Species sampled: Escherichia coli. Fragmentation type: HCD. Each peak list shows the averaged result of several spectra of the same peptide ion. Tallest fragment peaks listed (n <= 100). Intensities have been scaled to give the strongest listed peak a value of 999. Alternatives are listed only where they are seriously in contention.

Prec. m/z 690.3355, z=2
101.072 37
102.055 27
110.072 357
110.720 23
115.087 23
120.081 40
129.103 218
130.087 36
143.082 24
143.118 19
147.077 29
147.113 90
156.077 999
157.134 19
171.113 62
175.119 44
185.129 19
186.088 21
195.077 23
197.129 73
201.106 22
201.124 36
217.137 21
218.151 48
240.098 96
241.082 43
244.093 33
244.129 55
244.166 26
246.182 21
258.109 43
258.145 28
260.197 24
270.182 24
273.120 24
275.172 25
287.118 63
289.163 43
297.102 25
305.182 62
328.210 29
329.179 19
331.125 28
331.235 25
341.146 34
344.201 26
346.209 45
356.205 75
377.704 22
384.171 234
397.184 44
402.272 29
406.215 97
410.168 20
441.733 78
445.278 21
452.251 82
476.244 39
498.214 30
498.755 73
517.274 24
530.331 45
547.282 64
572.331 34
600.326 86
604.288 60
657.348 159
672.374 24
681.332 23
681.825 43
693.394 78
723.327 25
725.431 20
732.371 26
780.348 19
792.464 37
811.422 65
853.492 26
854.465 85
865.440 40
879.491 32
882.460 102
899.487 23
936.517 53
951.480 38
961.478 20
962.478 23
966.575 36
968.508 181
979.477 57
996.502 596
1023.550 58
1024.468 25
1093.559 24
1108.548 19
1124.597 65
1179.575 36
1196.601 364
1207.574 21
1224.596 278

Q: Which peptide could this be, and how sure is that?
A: RAGAPFGPGANPMH 99%

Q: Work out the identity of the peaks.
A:
Imm-H: 110.072
Imm-F: 120.081
y(1): 156.077
AN internal: 186.088
y(2): 287.118
a(4): 328.210
b(7)^2: 329.179
b(4): 356.205
b(8)^2: 377.704
y(3): 384.171
b(9)^2: 406.215
b(10)^2: 441.733
y(4): 498.214
b(11)^2: 498.755
b(12)^2: 547.282
a(6): 572.331
b(6): 600.326
b(13)-NH3^2: 604.288
b(7): 657.348
prec-H2O^2: 681.332
prec-NH3^2: 681.825
y(7): 723.327
y(8): 780.348
b(9): 811.422
a(10): 854.465
b(10)-NH3: 865.440
b(10): 882.460
a(11): 968.508
b(11)-NH3: 979.477
b(11): 996.502
y(10): 1024.468
b(12): 1093.559
a(13): 1196.601
b(13)-NH3: 1207.574
b(13): 1224.596

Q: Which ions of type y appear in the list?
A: y1, y2, y3, y4, y7, y8 and y10.

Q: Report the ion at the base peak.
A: The ion observed at m/z 156.077 is y(1). It represents the last residue (H), charge 1+.

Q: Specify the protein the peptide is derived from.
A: Formate acetyltransferase 1 (pflB, P09373), residues 625 to 638.

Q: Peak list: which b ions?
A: b4, b6, b7, b8, b9, b10, b11, b12 and b13.